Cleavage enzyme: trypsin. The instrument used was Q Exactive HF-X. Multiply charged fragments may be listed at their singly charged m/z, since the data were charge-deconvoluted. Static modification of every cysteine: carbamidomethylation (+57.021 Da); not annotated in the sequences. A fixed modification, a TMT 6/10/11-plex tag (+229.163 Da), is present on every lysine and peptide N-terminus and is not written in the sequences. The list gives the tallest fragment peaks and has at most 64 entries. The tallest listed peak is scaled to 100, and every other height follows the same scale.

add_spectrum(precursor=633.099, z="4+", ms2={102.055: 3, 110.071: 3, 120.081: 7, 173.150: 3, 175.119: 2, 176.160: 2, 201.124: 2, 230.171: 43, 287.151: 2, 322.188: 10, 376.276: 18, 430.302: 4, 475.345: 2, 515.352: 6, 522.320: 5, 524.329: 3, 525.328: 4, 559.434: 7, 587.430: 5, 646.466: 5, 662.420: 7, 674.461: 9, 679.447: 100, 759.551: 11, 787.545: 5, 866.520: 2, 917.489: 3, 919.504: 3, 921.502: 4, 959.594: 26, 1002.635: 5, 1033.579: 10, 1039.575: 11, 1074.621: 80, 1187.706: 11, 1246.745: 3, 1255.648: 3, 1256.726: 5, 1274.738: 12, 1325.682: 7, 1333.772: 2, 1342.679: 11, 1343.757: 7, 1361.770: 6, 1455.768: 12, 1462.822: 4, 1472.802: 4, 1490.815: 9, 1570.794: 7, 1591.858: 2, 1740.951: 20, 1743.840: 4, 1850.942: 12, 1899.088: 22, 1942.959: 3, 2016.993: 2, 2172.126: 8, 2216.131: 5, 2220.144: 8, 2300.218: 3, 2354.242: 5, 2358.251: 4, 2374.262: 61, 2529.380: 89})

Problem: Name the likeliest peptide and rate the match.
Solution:
  KSLGDDISSETSGDFRK | confident

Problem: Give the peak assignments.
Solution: E immonium (102.06), F immonium (120.08), int SL (201.12), tag ion (230.17), y1 (376.28), y2-NH3 (515.35), a1 (559.43), b1 (587.43), a2 (646.47), y3-NH3 (662.42), b2 (674.46), y3 (679.45), a3 (759.55), b3 (787.55), y6-NH3 (921.50), b5 (959.59), y7 (1039.58), b6 (1074.62), b7 (1187.71), a8 (1246.75), y9 (1255.65), b8-H2O (1256.73), b8 (1274.74), a9 (1333.77), y10 (1342.68), b9-H2O (1343.76), b9 (1361.77), y11 (1455.77), a10 (1462.82), b10-H2O (1472.80), b10 (1490.82), y12 (1570.79), b11 (1591.86), b14 (1850.94), y16 (1942.96), parent (2529.38)